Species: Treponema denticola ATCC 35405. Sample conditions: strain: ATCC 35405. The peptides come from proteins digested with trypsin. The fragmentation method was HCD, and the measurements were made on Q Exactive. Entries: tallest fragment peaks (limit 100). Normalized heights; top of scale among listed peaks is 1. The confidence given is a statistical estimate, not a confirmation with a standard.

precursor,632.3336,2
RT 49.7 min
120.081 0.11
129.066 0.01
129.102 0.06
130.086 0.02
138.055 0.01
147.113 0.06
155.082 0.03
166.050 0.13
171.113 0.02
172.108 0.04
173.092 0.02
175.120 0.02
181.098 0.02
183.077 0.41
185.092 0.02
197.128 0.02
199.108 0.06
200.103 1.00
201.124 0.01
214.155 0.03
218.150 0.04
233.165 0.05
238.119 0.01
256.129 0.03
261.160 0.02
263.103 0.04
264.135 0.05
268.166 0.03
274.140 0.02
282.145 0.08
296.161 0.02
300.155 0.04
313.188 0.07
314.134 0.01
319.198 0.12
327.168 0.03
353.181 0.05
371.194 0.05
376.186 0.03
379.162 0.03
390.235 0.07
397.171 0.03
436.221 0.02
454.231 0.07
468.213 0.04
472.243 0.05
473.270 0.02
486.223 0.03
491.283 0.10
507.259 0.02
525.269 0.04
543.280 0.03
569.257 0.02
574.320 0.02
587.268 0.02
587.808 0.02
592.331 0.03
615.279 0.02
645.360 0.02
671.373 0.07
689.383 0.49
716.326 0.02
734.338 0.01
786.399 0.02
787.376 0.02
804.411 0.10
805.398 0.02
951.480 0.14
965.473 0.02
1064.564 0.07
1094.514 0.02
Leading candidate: AQIFDPTTATAK (prob. 99%)
Mods: none; Chemical formula: C56H90N14O19; Calculated monoisotopic mass: 1262.6507 Da; Precursor mass error: +1.6 ppm; Intensity explained: 81%; Backbone bonds with an ion: 10 of 11; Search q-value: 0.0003; Source protein: Transcription elongation factor GreA (greA, Q73J81); Location: 813-824; Neutral mass: 1262.653 Da
Fragment annotation: 120.081 = immonium F, 129.102 = y(1)-H2O, 130.086 = y(1)-NH3, 147.113 = y(1), 155.082 = int TA-H2O, 171.113 = int PT-CO, 172.108 = a(2), 173.092 = int TA, 181.098 = int PT-H2O, 183.077 = b(2)-NH3, 199.108 = int PT, 200.103 = b(2), 201.124 = y(2)-NH3, 218.150 = y(2), 233.165 = int IF-CO, 256.129 = int TTA-H2O, 261.160 = int IF, 263.103 = int FD, 274.140 = int TTA, 282.145 = int PTT-H2O, 296.161 = b(3)-NH3, 300.155 = int PTT, 313.188 = b(3), 314.134 = int DPT, 319.198 = y(3), 371.194 = int PTTA, 376.186 = int IFD, 390.235 = y(4), 472.243 = int PTTAT, 473.270 = y(5)-H2O, 491.283 = y(5), 543.280 = int PTTATA, 574.320 = y(6)-H2O, 587.808 = y(11)-H2O²⁺, 592.331 = y(6), 671.373 = y(7)-H2O, 689.383 = y(7), 786.399 = y(8)-H2O, 804.411 = y(8), 951.480 = y(9), 1064.564 = y(10)